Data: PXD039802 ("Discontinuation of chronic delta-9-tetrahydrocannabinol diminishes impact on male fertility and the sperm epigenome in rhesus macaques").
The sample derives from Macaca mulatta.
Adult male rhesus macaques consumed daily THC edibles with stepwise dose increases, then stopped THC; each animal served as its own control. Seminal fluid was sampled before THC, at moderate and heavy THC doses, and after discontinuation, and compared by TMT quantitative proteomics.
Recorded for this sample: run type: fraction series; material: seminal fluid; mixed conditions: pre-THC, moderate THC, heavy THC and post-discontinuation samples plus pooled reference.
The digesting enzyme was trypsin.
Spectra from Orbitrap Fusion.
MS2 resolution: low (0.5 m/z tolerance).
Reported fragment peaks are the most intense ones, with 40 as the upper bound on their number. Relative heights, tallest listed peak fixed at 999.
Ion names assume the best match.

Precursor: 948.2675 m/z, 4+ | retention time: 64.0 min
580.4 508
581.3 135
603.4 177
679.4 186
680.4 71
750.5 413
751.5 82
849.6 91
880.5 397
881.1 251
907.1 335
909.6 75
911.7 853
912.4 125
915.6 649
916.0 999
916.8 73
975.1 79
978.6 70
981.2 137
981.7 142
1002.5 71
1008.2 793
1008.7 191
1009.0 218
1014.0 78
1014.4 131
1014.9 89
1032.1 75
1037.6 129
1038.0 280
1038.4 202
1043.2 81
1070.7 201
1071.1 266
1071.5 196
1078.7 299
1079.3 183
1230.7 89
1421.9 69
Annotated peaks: 580.4: y2, 679.4: y3, 750.5: y4, 849.6: y5, 1078.7: y7, 1230.7: b10, 880.5: b12 2+, 978.6: b14 2+, 1043.2: b15 2+, 581.3: y2 13C, 680.4: y3 13C, 751.5: y4 13C
Leading candidate: (+304.21)-AQAPAASAEEPK(+304.21)PVEAPAANSDQTVAVK(+304.21)E with an M+1 precursor (85%)
Modified residues: a TMTpro tag on the N-terminus, a TMTpro tag on K12 and a TMTpro tag on K28
Chemical formula: C146[13C]21H273N37[15N]6O55
Monoisotopic mass: 3788.0414 Da
Share of listed intensity explained: 26%
Bond coverage: 9 of 28
Precursor neutral mass: 3789.041 Da (M+1 peak)